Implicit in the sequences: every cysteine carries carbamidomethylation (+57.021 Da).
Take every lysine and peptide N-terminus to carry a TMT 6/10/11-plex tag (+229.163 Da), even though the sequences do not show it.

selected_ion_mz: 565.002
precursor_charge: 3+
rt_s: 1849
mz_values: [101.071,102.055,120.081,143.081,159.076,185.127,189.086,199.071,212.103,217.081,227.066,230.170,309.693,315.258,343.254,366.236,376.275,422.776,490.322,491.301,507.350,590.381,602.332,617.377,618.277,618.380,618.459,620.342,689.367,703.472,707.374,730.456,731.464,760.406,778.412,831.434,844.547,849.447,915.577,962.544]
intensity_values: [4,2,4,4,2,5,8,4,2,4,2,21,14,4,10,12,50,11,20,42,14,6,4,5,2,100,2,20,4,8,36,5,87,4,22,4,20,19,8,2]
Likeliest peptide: IFQILAASEDK
Confidence in the match: high
Modified residues: only the fixed ones
Calculated mass: 1691.9864 Da
Explained intensity: 88%
Source protein: enoyl-CoA hydratase (D0Y83_05970, A0A3T1CGH2)
Organism: Qipengyuania flava
Residues the ladder does not order: none
Fragment annotation: 376.275: y1, 491.301: y2, 620.342: y3, 707.374: y4, 778.412: y5, 849.447: y6, 343.254: b1, 490.322: b2, 618.380: b3, 731.464: b4, 844.547: b5, 915.577: b6, 602.332: y3-H2O, 689.367: y4-H2O, 760.406: y5-H2O, 831.434: y6-H2O, 315.258: a1, 590.381: a3, 703.472: a4, 143.081: internal AA, 159.076: internal AS, 185.127: internal LA, 189.086: internal SE-CO, 199.071: internal SE-H2O, 217.081: internal SE, 101.071: imm Q, 102.055: imm E, 120.081: imm F, 230.170: intact tag

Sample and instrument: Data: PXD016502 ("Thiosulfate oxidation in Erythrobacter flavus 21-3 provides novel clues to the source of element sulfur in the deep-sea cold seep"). The sample was taken from Qipengyuania flava. Conditions of this sample: strain: 21-3; genome: CP032228; material: cells; genotype: wild type; medium: 2216E marine broth in artificial seawater. Peptides were generated by digestion with trypsin. Instrument: Q Exactive Plus; fragmentation: HCD.